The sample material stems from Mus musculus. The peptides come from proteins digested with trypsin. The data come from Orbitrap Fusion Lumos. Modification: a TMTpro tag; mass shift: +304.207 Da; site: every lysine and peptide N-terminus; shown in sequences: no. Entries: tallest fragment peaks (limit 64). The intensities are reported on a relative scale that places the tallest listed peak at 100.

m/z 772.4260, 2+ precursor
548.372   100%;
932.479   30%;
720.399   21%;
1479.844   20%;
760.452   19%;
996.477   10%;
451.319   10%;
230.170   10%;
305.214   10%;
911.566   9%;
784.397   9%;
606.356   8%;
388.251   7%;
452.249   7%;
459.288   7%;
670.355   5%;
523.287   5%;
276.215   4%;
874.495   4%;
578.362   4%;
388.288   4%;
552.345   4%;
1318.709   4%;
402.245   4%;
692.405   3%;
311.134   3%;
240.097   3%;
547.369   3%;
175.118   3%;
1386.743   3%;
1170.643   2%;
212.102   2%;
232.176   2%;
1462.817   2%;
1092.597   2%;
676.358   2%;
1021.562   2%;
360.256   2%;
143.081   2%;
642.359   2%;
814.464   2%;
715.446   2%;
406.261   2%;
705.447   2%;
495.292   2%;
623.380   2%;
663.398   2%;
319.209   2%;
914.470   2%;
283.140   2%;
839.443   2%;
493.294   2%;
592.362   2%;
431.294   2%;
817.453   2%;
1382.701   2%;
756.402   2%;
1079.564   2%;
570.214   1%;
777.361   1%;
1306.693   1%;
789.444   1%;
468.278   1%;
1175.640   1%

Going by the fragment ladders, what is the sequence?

Precursor m/z 772.4260, charge 2+, neutral mass 1542.837 Da.

For the y series, read from the C-terminus and start from water plus a proton (19.018):
y1 451.319: +432.301 = K(+304.21)
y2 548.372: +97.053 = P
y3 663.398: +115.026 = D
y4 760.452: +97.054 = P
y5 874.495: +114.043 = N
y6 1021.562: +147.067 = F
y7 1092.597: +71.035 = A
From the last y ion to the whole peptide (MH+): 451.25 = M(+15.99) with the terminal +304.21

b ladder from the N-terminus, baseline proton = 1.007:
b1 452.249: +451.242 = M(+15.99) with the terminal +304.21
b2 523.287: +71.038 = A
b3 670.355: +147.068 = F
b4 784.397: +114.042 = N
b6 996.477: +212.080 = a gap (could be D + P, in either order)
Remaining mass between the last b ion and MH+ - H2O: 529.36 = a gap (could be K(+304.21) + P, in either order)

Matched peptide: M(ox)AFNPDPK. Calculated mass: 1542.836 Da.

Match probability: 0.99
Annotated peaks: 548.37 -> y2, 932.48 -> b6-64, 720.40 -> b4-64, 760.45 -> y4, 996.48 -> b6, 451.32 -> y1, 305.21 -> intact tag, 784.40 -> b4, 606.36 -> b3-64, 452.25 -> b1, 459.29 -> b2-64, 670.36 -> b3, 523.29 -> b2, 874.50 -> y5, 212.10 -> internal NP, 1092.60 -> y7, 1021.56 -> y6, 642.36 -> a3, 495.29 -> a2, 663.40 -> y3, 817.45 -> b5-64, 756.40 -> a4